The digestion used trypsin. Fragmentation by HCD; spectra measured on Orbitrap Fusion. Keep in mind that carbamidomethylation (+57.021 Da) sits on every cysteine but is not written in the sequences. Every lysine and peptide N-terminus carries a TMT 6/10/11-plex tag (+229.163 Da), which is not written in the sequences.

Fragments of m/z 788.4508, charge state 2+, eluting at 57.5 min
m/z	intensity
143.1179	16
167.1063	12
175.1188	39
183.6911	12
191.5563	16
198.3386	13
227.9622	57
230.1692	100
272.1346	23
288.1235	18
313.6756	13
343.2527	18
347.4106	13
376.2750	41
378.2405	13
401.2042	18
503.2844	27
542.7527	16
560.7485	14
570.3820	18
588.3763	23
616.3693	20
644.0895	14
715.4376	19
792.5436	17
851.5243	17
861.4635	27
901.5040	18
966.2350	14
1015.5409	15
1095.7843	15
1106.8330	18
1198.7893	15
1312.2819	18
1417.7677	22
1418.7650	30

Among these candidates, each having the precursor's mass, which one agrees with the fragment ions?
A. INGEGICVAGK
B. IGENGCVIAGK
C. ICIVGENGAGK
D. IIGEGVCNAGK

Option C: ICIVGENGAGK. Match counts for b and y ions: 2 for A, 2 for B, 8 for C and 2 for D.

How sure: near certain, 99%
Peak labels:
- 230.1692: intact tag
- 376.2750: y1
- 861.4635: y7
- 503.2844: b2
- 588.3763: a3
- 616.3693: b3
- 715.4376: b4
- 343.2527: b1
- 901.5040: b6
- 1015.5409: b7